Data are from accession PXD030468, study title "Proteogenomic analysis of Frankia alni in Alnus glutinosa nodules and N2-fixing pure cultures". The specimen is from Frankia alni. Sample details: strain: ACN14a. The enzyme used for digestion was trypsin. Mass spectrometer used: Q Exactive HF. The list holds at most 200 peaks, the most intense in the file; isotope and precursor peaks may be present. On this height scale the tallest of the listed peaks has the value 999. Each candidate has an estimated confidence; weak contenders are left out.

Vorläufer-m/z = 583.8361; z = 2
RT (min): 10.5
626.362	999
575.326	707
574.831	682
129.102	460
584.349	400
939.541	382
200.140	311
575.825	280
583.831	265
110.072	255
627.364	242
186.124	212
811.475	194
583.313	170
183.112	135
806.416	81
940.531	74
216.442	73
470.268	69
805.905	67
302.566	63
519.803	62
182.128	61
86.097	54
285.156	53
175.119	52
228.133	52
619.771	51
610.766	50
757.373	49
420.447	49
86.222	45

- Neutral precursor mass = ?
  Mass (neutral) 1165.658 Da, computed as (m/z − 1.00728) × 2.

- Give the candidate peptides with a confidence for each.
  QVGAGKPGPVTR, very strong

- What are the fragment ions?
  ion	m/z
y1	175.119
int. GK	186.124
a2	200.140
b2	228.133
b3	285.156
y10++	470.268
y11++	519.803
prec-H2O++	574.831
prec-NH3++	575.326
prec-NH3++ isotope	575.825
prec++	583.831
y6	626.362
y6 isotope	627.364
y8	811.475
y10	939.541